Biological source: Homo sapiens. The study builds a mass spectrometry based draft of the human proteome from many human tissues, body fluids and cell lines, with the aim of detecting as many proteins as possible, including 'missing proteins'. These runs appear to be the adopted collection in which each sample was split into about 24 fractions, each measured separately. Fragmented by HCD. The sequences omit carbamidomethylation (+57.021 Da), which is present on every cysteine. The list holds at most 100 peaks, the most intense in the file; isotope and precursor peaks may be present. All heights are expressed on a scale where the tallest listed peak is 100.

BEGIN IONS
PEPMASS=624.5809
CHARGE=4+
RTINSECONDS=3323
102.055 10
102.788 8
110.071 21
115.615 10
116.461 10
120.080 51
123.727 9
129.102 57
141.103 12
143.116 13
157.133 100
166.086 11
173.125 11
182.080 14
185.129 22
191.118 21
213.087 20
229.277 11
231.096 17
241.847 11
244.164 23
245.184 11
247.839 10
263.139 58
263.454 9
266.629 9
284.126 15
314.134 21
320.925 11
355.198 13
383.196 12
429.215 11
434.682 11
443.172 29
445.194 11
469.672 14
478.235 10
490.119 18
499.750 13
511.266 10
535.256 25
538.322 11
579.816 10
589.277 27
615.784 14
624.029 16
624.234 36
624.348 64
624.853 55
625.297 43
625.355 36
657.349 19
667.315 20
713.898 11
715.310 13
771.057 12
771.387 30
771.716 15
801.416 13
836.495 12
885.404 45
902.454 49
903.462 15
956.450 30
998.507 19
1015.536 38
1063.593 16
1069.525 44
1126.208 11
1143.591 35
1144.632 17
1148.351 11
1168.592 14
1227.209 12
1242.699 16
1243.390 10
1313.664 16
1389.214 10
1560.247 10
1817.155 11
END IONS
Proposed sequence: AIDARDAGEGLLAVQITDQEGKPK, probability 0.90
Monoisotopic mass: 2494.3027 Da
Precursor error: -3.3 ppm
Organism: Homo sapiens
Observed mass: 2494.294 Da
Stretches of unproven order: A1-I2, D3-G10, A13-V14, D18-K22, P23-K24
Peaks accounted for: E immonium = 102.055, y1-H2O = 129.102, a2 = 157.133, b2 = 185.129, y2 = 244.164, y9-NH3 2+ = 499.750, b11 2+ = 535.256, y12 2+ = 657.349, y13 2+ = 713.898, y22 3+ = 771.057, y22 3+ M+1 = 771.387, y22 3+ M+2 = 771.716, y7 = 801.416, y8 = 902.454, y8 M+1 = 903.462, b10 = 956.450, y9-NH3 = 998.507, y9 = 1015.536, b11 = 1069.525, y10 = 1143.591